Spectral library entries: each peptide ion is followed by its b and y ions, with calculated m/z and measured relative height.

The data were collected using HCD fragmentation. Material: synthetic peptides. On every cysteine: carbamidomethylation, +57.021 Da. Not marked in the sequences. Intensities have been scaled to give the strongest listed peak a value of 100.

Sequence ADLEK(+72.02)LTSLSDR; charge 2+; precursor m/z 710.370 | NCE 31
175.119 45 y1
187.071 11 b2
290.146 6 y2
300.155 30 b3
377.178 23 y3
422.227 1 b7 2+
429.198 15 b4
490.262 24 y4
496.275 9 y8 2+
577.294 39 y5
629.314 21 b5
678.342 100 y6
742.398 1 b6
791.426 95 y7
843.446 2 b7
930.478 4 b8
991.542 55 y8
1120.584 31 y9
1130.594 1 b10
1233.668 5 y10

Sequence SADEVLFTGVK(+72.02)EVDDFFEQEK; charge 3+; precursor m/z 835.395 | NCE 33
147.113 75 y1
159.076 46 b2
274.103 78 b3
276.155 32 y2
403.146 50 b4
404.214 40 y3
502.214 46 b5
533.257 67 y4
680.325 90 y5
827.393 66 y6
942.420 38 y7
1057.447 100 y8
1156.516 60 y9
1285.558 78 y10

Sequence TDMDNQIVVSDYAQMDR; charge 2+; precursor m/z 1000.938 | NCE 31
175.119 86 y1
217.082 10 b2
290.146 2 y2
421.186 7 y3
463.149 14 b4
549.245 7 y4
577.192 9 b5
620.282 16 y5
648.816 2 y11 2+
705.251 30 b6
783.345 28 y6
818.335 14 b7
898.372 10 y7
917.403 14 b8
985.404 65 y8
1084.473 77 y9
1183.541 100 y10
1296.625 29 y11
1424.684 7 y12
1538.727 15 y13
1653.754 3 y14

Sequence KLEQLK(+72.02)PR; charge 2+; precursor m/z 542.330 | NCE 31
175.119 58 y1
242.186 17 b2
272.172 50 y2
406.747 1 b6 2+
472.288 18 y3
478.282 1 y7 2+
585.372 19 y4
612.372 1 b5
713.430 40 y5
812.488 9 b6
842.473 100 y6
955.557 62 y7

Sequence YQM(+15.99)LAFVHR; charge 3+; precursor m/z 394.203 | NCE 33
175.119 100 y1
292.129 8 b2
312.178 22 y2
411.246 19 y3
439.165 6 b3
558.315 24 y4
629.352 11 y5
742.436 12 y6

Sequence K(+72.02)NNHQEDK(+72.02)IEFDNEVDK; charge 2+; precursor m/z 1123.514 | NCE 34
361.208 94 y3
604.294 87 y5
1138.512 100 b8
1251.596 96 b9
1380.639 81 b10

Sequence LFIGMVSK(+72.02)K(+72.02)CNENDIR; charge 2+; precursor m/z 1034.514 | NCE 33
175.119 32 y1
261.160 75 b2
288.203 100 y2
403.230 14 y3
517.273 15 y4
562.306 17 b5
760.358 14 y6

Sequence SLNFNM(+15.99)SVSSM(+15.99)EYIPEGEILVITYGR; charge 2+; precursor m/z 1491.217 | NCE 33
175.119 18 y1
232.140 13 y2
395.204 6 y3
462.235 7 b4
496.251 21 y4
609.336 25 y5
708.404 11 y6
723.313 6 b6
821.488 10 y7
1120.636 13 y10
1346.731 100 y12
1751.921 8 y15

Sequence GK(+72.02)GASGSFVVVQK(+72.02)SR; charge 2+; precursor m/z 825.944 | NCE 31
175.119 100 y1
258.145 88 b2
262.151 30 y2
315.166 74 b3
386.203 18 b4
462.267 4 y3
473.235 9 b5
590.326 29 y4
668.865 6 y12 2+
689.394 57 y5
788.462 29 y6
887.531 24 y7
1034.599 10 y8
1121.631 14 y9
1178.653 37 y10
1265.685 63 y11
1336.722 22 y12
1393.743 41 y13

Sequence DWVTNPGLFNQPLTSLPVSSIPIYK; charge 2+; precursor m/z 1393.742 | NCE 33
147.113 6 y1
302.114 35 b2
310.176 27 y2
401.182 9 b3
423.260 5 y3
520.313 100 y4
720.429 8 y6
807.461 9 y7
1003.582 33 y9
1116.666 5 y10
1304.746 9 y12
1514.883 22 y14